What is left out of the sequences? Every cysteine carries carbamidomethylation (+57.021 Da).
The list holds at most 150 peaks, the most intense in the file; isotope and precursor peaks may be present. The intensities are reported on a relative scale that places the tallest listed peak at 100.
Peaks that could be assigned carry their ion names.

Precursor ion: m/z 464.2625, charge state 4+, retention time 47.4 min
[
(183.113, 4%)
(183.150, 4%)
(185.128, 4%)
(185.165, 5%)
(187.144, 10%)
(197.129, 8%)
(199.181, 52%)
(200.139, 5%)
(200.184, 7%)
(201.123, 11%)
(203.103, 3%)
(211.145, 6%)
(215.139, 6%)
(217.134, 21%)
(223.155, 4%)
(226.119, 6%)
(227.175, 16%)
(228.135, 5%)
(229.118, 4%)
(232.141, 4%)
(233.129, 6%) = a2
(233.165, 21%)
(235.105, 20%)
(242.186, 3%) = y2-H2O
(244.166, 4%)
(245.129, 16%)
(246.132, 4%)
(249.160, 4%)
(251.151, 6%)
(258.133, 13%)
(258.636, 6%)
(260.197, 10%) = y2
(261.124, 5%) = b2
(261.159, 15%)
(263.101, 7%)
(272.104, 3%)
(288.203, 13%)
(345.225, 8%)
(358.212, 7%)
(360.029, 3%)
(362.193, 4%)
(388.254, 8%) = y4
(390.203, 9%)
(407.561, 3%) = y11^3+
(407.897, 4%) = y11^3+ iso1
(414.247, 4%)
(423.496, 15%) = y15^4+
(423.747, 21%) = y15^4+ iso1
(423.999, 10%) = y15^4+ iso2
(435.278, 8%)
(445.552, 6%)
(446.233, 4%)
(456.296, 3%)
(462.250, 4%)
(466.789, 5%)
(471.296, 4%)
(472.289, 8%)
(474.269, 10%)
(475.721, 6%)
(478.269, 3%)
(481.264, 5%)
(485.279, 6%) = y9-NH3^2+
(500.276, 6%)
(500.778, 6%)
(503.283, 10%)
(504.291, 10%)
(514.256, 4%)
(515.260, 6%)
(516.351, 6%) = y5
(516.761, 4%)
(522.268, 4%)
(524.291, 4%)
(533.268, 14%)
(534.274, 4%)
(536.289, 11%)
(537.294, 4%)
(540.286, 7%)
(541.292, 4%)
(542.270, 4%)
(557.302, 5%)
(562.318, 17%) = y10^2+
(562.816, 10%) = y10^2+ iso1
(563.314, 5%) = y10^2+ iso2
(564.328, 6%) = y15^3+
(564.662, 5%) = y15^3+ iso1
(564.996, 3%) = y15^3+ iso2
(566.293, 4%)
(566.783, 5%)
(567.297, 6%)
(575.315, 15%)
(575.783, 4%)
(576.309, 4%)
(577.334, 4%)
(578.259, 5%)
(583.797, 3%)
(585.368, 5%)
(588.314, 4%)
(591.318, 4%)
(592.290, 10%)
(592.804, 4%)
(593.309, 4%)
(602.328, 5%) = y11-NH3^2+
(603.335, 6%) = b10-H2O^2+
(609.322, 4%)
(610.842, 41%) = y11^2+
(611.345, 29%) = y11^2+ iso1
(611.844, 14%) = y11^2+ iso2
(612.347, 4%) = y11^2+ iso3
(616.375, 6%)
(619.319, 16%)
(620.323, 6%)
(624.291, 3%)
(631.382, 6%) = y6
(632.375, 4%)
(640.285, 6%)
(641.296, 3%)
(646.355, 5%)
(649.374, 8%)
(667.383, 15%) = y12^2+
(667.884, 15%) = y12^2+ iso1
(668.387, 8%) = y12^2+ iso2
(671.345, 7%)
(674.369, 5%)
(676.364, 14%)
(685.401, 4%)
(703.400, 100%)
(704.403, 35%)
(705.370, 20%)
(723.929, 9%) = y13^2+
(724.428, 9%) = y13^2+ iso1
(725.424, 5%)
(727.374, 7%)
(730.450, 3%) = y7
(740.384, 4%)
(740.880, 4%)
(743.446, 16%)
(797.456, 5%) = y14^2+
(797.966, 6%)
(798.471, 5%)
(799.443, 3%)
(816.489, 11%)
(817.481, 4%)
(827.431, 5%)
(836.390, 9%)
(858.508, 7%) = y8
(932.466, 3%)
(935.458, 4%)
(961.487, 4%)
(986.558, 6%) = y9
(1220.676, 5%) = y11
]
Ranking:
1) YPFILPHQQVDKGAIK (0.99)
Mods: none | Molecular formula: C88H136N22O22 | Monoisotopic mass: 1853.0200 Da | Matched intensity: 26% | Bond coverage: 13 of 15 | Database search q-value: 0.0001 | Precursor neutral mass: 1853.021 Da | Residues the ladder does not order: G13-A14, I15-K16

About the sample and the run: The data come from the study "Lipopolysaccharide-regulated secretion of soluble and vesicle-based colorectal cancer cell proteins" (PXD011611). The sample was prepared from Homo sapiens. Six colorectal cancer cell lines were exposed to lipopolysaccharide or left untreated to mimic perioperative bacterial product exposure. Their secretomes were split into soluble and extracellular vesicle fractions and profiled by label-free proteomics. Recorded for this sample: health: colorectal cancer. Digestion was done with trypsin. The mass spectrometer used was Q Exactive, with HCD as the fragmentation method.